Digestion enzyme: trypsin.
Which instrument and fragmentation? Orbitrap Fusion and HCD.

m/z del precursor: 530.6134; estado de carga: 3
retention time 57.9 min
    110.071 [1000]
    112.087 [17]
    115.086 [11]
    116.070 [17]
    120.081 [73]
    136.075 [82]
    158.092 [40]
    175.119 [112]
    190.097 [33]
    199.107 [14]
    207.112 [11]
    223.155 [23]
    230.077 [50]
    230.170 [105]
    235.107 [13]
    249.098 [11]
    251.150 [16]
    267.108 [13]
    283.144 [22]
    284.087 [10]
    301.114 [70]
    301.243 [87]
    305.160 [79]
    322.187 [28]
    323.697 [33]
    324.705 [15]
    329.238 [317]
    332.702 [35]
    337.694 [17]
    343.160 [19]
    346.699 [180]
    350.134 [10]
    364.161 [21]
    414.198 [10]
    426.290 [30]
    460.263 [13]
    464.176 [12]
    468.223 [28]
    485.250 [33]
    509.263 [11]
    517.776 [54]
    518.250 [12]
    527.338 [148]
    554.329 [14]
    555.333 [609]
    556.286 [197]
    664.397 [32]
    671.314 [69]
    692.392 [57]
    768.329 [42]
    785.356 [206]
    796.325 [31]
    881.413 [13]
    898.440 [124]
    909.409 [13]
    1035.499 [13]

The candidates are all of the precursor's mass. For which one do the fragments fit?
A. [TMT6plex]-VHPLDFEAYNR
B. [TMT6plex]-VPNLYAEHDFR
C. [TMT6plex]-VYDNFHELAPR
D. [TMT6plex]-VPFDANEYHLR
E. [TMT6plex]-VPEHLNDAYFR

The answer is E, [TMT6plex]-VPEHLNDAYFR. b and y ions matched to peaks: 2 for A, 4 for B, 2 for C, 3 for D and 16 for E.

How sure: very high, 99%
Marked peaks: y_1 = 175.119, y_2 = 322.187, y_3 = 485.250, y_4 = 556.286, y_5 = 671.314, y_6 = 785.356, y_7 = 898.440, y_8 = 1035.499, y_8 2+ = 518.250, b_1 = 329.238, b_2 = 426.290, b_3 = 555.333, b_4 = 692.392, b_4 2+ = 346.699, b_6 2+ = 460.263, b_7 2+ = 517.776, y_1-NH3 = 158.092, y_2-NH3 = 305.160, y_3-NH3 = 468.223, y_6-NH3 = 768.329, y_7-NH3 = 881.413, b_4-H2O 2+ = 337.694, b_7-NH3 2+ = 509.263, a_1 = 301.243, a_3 = 527.338, a_4 = 664.397, AY-CO internal = 207.112, HL-CO internal = 223.155, ND internal = 230.077, AY internal = 235.107, EH-H2O internal = 249.098, HL internal = 251.150, EH internal = 267.108, NDA internal = 301.114, LND internal = 343.160, DAY internal = 350.134, PEH internal = 364.161, LNDA internal = 414.198, NDAY internal = 464.176, immonium H = 110.071, immonium R-NH3 = 112.087, immonium F = 120.081, immonium Y = 136.075, whole tag = 230.170